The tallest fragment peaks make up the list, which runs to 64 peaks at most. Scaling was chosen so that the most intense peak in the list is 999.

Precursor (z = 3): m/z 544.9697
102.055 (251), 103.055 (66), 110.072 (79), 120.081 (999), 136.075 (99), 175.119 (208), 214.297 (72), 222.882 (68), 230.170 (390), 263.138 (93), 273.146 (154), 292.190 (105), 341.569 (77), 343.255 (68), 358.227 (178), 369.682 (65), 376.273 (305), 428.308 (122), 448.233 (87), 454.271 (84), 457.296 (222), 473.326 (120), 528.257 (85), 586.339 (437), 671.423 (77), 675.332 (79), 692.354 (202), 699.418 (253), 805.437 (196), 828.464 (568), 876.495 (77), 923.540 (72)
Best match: (tmt)-QVELELFPC(cam)LR
Confidence in the match: very strong, 99%
Chemical formula: C71[13C]4H122N17[15N]O20S; Intensity explained: 75%; Cleavages seen: 9 of 10; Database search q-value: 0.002; Protein's organism: Gallus gallus
Fragment annotation:
102.055 251 immonium E
103.055 66 n/a
110.072 79 n/a
120.081 999 immonium F
136.075 99 n/a
175.119 208 y1
214.297 72 n/a
222.882 68 n/a
230.170 390 tag ion
263.138 93 n/a
273.146 154 y4²⁺
292.190 105 n/a
341.569 77 n/a
343.255 68 n/a
358.227 178 b1
369.682 65 n/a
376.273 305 n/a
428.308 122 n/a
448.233 87 y3
454.271 84 n/a
457.296 222 b2
473.326 120 n/a
528.257 85 y4-NH3
586.339 437 b3
671.423 77 a4
675.332 79 y5-NH3
692.354 202 y5
699.418 253 b4
805.437 196 y6
828.464 568 b5
876.495 77 n/a
923.540 72 b6-H2O

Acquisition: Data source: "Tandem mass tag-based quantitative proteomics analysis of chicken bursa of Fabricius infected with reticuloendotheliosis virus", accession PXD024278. Biological source: Gallus gallus. Sample conditions: strain: specific-pathogen-free chicken; material: bursa of Fabricius; fraction: 5. The digestion used trypsin. The instrument was Q Exactive Plus, and the fragmentation method was HCD.